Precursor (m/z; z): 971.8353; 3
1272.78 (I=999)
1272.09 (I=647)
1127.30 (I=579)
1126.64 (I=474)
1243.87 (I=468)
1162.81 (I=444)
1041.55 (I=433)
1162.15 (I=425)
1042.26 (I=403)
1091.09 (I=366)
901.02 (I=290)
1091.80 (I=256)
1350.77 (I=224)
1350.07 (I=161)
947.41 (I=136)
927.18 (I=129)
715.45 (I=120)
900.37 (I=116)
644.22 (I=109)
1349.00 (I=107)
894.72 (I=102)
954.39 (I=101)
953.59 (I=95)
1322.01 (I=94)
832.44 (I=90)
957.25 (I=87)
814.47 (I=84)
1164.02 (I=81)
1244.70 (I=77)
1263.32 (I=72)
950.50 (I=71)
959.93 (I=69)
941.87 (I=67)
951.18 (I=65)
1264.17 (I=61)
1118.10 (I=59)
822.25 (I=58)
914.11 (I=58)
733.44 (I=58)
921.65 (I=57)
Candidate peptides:
#1 TLGVGYAAVDNPIFFKQNTNM[+15.9949]LLGDAK | high, 90%
PTMs: oxidation on M21 | Formula: C131H205N33O40S | Theoretical neutral mass: 2912.4742 Da | Intensity explained: 46% | Organism: Magallana gigas | Precursor neutral mass: 2912.484 Da | Order not shown by the fragments: T1-L2, P12-I13, F14-K27
Annotation: b8-H2O 715.45, b8 733.44, b9-H2O 814.47, y14++ 822.25, b9 832.44, y16++ 927.18, b10 947.41, y18++ 1041.55, y19++ 1091.09, y20++ 1126.64, y21++ 1162.15, y22++ 1243.87, y23++ 1272.09, y24++ 1322.01, b25++ or y12 1349.00, y25++ 1350.07

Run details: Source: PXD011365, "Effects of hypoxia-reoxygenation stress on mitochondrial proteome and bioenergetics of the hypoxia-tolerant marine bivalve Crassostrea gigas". Source organism: Magallana gigas. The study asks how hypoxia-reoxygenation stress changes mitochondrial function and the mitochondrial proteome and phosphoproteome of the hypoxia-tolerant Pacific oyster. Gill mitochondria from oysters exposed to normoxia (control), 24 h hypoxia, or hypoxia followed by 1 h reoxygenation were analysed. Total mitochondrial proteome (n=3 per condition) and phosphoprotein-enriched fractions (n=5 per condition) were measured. Conditions of this sample: material: gill mitochondria. The protease used was trypsin. How were the ions fragmented? By CID. Expect fragment mass errors of up to 0.5 m/z.